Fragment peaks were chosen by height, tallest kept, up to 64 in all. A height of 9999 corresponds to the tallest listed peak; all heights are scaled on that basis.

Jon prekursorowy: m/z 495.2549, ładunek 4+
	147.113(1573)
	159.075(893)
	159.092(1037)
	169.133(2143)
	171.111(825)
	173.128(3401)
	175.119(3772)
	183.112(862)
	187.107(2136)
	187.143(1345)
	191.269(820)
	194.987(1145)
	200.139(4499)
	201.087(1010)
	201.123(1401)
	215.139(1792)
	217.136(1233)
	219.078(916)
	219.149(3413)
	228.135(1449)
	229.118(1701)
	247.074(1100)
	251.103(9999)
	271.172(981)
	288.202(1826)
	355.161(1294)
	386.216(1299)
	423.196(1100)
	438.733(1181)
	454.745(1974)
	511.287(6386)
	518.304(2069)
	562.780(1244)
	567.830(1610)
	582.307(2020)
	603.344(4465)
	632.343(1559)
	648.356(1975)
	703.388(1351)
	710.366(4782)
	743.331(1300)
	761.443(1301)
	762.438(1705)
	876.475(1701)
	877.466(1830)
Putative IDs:
  M(+15.99)APEQAEAIISAAHRPNR (high)
Mods: oxidation on M1; Theoretical neutral mass: 1976.9850 Da; Matched intensity: 25%; Backbone bonds with an ion: 8 of 17; Protein match: Uncharacterized protein (THAPSDRAFT_4820, B8C0D9); Protein positions: 251-268; Precursor neutral mass: 1976.990 Da
Peak labels: y1 175.119; y3 386.216; y8++ 454.745; y9++ 511.287; y10++ 567.830; y11++ 603.344; y13++ 703.388; b2 219.078; int(PEQ) 355.161

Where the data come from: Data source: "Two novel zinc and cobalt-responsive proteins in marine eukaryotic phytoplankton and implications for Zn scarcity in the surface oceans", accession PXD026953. Conditions of this sample: organism: Thalassiosira pseudonana; strain: CCMP1335; material: whole cells; treatment: zinc added (no cobalt); time: log phase; medium: EDTA-buffered trace metal seawater medium. Digested with trypsin. Data acquired on Q Exactive.